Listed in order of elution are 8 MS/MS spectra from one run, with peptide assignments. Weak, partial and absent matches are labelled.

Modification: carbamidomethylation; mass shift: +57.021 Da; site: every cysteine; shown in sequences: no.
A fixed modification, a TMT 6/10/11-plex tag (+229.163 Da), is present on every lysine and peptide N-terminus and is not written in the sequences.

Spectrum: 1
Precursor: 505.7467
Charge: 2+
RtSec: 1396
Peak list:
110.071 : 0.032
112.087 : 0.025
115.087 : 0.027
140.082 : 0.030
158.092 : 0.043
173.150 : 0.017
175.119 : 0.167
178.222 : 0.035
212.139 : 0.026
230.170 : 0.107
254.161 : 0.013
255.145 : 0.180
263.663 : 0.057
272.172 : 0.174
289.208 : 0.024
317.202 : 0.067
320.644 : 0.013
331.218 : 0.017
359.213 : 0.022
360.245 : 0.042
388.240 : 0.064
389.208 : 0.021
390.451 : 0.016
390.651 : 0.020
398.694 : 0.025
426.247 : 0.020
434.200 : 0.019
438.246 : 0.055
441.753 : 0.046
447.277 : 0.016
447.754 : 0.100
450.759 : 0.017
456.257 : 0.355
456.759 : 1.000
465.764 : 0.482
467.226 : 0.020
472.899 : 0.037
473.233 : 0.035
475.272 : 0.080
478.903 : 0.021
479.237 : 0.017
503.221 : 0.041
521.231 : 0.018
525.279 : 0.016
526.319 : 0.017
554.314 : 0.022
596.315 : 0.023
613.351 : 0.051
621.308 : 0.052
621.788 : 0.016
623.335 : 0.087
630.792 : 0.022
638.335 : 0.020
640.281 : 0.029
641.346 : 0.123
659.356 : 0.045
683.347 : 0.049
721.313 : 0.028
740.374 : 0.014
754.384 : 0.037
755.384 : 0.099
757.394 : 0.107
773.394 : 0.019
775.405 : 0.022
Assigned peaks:
175.119 y1 +R
272.172 y2 +P
317.202 b1 +S
388.240 b2 +A
475.272 b3 +S
158.092 y1-17
254.161 y2-18
255.145 y2-17
438.246 y4-98
525.279 y5-98
596.315 y6-98
554.314 b4-18
641.346 b5-98
721.313 b5-18
289.208 a1
360.245 a2
447.277 a3
456.759 precursor-98^2+
112.087 imm R-17
230.170 cleaved tag
Best match: SASPS[+79.9663]PR, probability 60%; alternatively SAS[+79.9663]PSPR, probability 40%
The peaks do not settle the modification site.

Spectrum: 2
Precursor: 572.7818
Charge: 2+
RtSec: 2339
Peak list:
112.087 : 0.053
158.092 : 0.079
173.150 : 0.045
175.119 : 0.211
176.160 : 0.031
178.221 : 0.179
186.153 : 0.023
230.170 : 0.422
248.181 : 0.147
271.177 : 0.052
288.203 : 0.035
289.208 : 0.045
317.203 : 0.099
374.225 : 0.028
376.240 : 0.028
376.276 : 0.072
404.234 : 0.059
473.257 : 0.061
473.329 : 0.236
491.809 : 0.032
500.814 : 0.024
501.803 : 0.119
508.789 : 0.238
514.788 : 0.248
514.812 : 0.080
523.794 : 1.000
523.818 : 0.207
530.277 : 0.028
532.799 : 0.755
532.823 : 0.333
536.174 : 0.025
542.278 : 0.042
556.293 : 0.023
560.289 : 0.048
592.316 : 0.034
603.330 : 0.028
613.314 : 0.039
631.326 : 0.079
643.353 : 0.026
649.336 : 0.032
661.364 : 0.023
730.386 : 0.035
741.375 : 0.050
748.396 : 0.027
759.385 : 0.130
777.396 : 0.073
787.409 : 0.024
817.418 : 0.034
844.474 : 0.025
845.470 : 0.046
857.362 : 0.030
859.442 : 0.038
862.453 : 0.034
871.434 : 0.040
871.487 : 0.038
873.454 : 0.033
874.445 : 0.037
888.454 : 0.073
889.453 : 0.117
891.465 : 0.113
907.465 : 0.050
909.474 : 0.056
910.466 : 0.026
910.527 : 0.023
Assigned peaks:
175.119 y1 +R
288.203 y2 +L
317.203 b1 +S
404.234 b2 +S
857.362 b6
158.092 y1-17
271.177 y2-17
643.353 y6-98
730.386 y7-98
473.257 b3-98
560.289 b4-98
631.326 b5-98
759.385 b6-98
289.208 a1
376.240 a2
523.794 precursor-98^2+
112.087 imm R-17
230.170 cleaved tag
Best match: SSS[+79.9663]SAQLR, probability 50%; alternatively SSSS[+79.9663]AQLR, probability 35%; alternatively SS[+79.9663]SSAQLR, probability 10%
The peaks do not settle the modification site.
Protein's organism: Mus musculus

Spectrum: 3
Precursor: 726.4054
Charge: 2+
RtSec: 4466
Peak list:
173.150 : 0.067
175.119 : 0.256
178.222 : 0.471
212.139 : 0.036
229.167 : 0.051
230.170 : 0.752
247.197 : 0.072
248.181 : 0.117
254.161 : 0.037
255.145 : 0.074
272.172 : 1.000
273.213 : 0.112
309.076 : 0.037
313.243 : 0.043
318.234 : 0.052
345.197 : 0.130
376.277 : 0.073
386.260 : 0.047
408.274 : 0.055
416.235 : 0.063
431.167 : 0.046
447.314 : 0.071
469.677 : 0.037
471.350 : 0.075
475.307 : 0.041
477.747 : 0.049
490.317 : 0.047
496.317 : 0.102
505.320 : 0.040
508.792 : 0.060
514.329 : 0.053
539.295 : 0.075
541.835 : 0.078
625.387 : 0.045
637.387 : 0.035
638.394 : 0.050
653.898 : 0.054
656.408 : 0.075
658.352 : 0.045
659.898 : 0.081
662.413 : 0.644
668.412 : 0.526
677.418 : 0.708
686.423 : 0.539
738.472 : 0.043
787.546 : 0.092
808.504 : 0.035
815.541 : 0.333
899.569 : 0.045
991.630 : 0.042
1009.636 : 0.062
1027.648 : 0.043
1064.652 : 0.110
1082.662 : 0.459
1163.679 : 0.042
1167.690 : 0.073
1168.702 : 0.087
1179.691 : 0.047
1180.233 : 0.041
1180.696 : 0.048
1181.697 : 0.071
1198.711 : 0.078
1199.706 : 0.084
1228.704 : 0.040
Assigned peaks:
175.119 y1 +R
272.172 y2 +P
345.197 b1 +D
815.541 b3 +LK
254.161 y2-18
255.145 y2-17
539.295 y5-98
1009.636 y7-98
505.320 y7-98^2+
1082.662 b6-98
541.835 b6-98^2+
1179.691 b7-98
787.546 a3
677.418 precursor-98^2+
230.170 cleaved tag
1180.696 b7-98 13C
Best match: DLKPST[+79.9663]PR, probability 95%
Modifications: phosphorylation on T6
Protein's organism: Mus musculus

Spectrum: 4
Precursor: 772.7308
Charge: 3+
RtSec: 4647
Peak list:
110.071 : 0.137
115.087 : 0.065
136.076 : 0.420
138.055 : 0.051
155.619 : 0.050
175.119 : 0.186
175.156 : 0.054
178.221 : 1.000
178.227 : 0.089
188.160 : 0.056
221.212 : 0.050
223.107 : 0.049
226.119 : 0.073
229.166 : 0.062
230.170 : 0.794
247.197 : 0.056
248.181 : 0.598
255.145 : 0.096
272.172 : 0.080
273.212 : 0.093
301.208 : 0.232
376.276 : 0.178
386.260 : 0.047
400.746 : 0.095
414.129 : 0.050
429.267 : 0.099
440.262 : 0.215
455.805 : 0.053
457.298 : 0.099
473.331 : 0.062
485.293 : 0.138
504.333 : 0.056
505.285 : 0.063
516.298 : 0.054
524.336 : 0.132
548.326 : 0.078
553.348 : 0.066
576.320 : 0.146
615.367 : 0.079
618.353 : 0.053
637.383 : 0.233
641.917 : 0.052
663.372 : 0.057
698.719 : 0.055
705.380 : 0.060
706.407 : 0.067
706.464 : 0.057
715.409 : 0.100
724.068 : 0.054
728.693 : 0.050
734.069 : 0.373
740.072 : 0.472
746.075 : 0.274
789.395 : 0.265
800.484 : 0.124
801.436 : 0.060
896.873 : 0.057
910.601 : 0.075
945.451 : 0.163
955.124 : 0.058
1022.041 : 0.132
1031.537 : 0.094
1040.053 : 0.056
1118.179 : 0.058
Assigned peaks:
175.119 y1 +R
272.172 y2 +P
440.262 y4 +PA
553.348 y5 +I
910.601 y6 +K
455.805 y6^2+
524.336 y7^2+ +H
637.383 y9^2+ +PE
301.208 b1 +A
429.267 b2 +Q
516.298 b3 +S
789.395 b6 +GTD
255.145 y2-17
715.409 y11-98^2+
945.451 b8-98
273.212 a1
740.072 precursor-98^3+
110.071 imm H
230.170 cleaved tag
Best match: AQSGTDSS[+79.9663]PEHKIPAPR, probability 60%; alternatively AQSGTDS[+79.9663]SPEHKIPAPR, probability 40%
The peaks do not settle the modification site.
Protein's organism: Mus musculus

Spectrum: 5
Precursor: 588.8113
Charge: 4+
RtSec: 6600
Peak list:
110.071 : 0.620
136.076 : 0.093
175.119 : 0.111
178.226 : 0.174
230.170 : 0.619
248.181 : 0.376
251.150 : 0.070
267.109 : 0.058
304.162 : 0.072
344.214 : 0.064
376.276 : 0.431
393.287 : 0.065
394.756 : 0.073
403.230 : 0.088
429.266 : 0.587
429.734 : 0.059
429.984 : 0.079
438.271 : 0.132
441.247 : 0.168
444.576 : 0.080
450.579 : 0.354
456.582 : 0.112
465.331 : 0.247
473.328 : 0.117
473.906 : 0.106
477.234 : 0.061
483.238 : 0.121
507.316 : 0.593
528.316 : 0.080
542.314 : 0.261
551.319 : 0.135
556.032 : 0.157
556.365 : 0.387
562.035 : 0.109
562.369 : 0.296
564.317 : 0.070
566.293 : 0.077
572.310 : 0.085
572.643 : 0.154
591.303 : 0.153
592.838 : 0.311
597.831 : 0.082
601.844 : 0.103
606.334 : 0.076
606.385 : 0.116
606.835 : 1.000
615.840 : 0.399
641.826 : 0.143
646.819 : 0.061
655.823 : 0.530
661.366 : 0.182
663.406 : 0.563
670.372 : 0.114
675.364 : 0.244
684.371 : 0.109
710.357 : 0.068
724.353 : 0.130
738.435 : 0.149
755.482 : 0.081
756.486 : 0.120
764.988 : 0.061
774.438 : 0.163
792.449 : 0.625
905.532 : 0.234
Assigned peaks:
376.276 y1 +K
507.316 y2 +M
606.385 y3 +V
663.406 y4 +G
792.449 y5 +E
905.532 y6 +L
344.214 b1 +N
394.756 b3^2+ +SK
591.303 b6^2+ +S[+79.9663]PE
655.823 b7^2+ +E
724.353 b8^2+ +H
483.238 b8^3+
774.438 y5-18
429.266 b4-98^2+
542.314 b6-98^2+
606.835 b7-98^2+
646.819 b7-18^2+
675.364 b8-98^2+
564.317 precursor-98^4+
251.150 internal-HL
267.109 internal-EH
110.071 imm H
230.170 cleaved tag
Best match: NSKS[+79.9663]PEEHLEGVMK, probability 95%
Modifications: phosphorylation on S4
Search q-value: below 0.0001
Protein's organism: Mus musculus

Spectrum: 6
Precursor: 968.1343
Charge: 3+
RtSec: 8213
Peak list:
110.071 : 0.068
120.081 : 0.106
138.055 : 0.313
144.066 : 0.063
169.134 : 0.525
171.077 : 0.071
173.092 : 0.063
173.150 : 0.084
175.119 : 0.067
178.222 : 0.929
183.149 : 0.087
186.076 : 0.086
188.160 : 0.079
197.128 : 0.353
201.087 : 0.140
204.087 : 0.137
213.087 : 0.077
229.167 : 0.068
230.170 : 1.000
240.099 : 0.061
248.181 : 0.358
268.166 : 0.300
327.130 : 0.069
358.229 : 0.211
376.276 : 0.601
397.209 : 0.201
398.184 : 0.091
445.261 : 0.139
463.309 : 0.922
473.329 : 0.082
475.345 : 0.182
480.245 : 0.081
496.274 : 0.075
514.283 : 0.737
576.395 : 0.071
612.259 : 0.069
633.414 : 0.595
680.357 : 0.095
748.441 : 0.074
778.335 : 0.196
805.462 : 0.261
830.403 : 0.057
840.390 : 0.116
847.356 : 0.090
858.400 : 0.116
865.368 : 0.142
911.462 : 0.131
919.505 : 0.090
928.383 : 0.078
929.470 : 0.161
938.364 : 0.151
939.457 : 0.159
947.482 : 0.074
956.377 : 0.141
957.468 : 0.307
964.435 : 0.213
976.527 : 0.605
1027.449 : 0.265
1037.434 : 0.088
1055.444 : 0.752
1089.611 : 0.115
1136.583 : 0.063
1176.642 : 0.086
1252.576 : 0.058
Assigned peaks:
376.276 y1 +K
463.309 y2 +S
576.395 y3 +I
633.414 y4 +G
748.441 y5 +D
805.462 y6 +G
919.505 y7 +N
976.527 y8 +G
1089.611 y9 +I
1176.642 y10 +S
358.229 b1 +Q
445.261 b2 +S
612.259 b3 +S[+79.9663]
956.377 b6 +PSC
1055.444 b7 +V
514.283 b3-98
778.335 b5-18
858.400 b6-98
938.364 b6-18
957.468 b7-98
1037.434 b7-18
928.383 a6
1027.449 a7
169.134 internal-VP-28
173.092 internal-AE-28
197.128 internal-VP
201.087 internal-AE
268.166 internal-PVA
397.209 internal-PVAE
230.170 cleaved tag
Best match: QSS[+79.9663]PSCVPVAETSSSIGNGDGISK, probability 98%
Modifications: phosphorylation on S3
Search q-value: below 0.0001
Protein's organism: Mus musculus

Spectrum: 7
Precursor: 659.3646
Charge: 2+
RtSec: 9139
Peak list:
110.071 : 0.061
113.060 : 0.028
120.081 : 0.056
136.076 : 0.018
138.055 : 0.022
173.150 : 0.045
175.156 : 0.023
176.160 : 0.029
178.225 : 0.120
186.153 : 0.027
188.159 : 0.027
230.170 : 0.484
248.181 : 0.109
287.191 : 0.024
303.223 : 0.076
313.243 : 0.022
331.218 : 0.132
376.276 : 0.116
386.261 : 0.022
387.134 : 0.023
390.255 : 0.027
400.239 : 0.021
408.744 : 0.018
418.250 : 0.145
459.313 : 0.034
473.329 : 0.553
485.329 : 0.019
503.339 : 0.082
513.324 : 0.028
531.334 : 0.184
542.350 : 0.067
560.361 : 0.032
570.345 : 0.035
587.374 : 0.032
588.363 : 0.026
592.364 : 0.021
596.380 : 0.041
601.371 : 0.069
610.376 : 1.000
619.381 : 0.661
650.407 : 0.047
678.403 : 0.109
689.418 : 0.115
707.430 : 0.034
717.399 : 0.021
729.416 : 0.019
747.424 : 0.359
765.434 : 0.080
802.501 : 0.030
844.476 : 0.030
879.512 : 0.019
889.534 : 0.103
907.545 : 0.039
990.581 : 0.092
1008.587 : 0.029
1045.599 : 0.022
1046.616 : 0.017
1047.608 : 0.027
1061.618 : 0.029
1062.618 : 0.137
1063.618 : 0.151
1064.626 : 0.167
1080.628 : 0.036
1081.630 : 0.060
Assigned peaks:
376.276 y1 +K
473.329 y2 +P
331.218 b1 +T
418.250 b2 +S
531.334 b3 +L
678.403 b4 +F
542.350 y3-98
689.418 y4-98
802.501 y5-98
889.534 y6-98
400.239 b2-18
513.324 b3-18
747.424 b5-98
844.476 b6-98
303.223 a1
390.255 a2
503.339 a3
650.407 a4
610.376 precursor-98^2+
120.081 imm F
230.170 cleaved tag
Best match: TSLFS[+79.9663]PK, probability 99%
Modifications: phosphorylation on S5
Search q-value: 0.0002
Protein's organism: Mus musculus

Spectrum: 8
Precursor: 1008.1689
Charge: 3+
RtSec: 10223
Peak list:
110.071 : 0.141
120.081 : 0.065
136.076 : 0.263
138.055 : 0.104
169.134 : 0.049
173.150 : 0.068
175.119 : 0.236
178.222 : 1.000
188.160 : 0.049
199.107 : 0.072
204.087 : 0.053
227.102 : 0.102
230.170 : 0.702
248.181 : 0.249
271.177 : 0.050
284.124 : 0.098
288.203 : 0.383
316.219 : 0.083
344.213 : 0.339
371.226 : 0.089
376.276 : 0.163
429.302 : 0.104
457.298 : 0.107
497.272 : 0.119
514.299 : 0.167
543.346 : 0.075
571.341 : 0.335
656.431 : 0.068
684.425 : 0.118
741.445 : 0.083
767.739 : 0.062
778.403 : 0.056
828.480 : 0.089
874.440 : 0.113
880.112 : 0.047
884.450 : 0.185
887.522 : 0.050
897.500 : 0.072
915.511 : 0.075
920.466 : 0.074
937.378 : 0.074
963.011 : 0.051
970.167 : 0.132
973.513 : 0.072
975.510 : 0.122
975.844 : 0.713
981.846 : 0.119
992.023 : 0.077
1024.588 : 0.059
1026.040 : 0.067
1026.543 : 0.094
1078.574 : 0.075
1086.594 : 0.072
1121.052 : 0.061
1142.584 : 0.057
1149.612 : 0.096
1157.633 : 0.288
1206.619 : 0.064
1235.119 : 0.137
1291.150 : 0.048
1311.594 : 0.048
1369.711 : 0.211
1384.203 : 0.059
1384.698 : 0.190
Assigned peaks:
175.119 y1 +R
288.203 y2 +I
514.299 y4 +PE
344.213 b1 +N
457.298 b2 +L
571.341 b3 +N
684.425 b4 +I
741.445 b5 +G
828.480 b6 +S
915.511 b7 +S
1078.574 b8 +Y
1149.612 b9 +A
778.403 b12^2+ +YSR
884.450 b14^2+ +PD
1026.040 b17^2+ +ALV
271.177 y2-17
497.272 y4-17
874.440 y7-98
973.513 y8-98
1086.594 y9-98
1157.633 y10-98
1369.711 y12-98
1121.052 y20-98^2+
1291.150 y23-98^2+
897.500 b7-18
316.219 a1
429.302 a2
543.346 a3
656.431 a4
975.510 precursor-98^3+
199.107 internal-PE-28
227.102 internal-PE
284.124 internal-PDA
136.076 imm Y
230.170 cleaved tag
1026.543 b17^2+ 13C
Best match: NLNIGSSYAYSRPDALVYS[+79.9663]QPEIR, probability 99%
Modifications: phosphorylation on S19
Protein's organism: Mus musculus

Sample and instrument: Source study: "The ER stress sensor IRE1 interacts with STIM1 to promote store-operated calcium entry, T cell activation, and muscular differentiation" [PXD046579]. Species of origin: Mus musculus. Phosphoproteomic comparison of IRE1 knockout mouse embryonic fibroblasts with knockout cells re-expressing HA-tagged IRE1, grown in 25 mM glucose medium. Biological replicates of both genotypes were TMT-labelled, pooled and analysed in a single multiplexed run after phosphopeptide enrichment. Sample details: strain: mouse embryonic fibroblasts; material: cells; medium: 25 mM glucose medium; extract: Fe-NTA phosphopeptide enrichment; mixed genotypes: IRE1 knockout and IRE1 knockout with IRE1-HA re-expression. Digestion enzyme: trypsin. Instrument and fragmentation method: Orbitrap Fusion Lumos, HCD.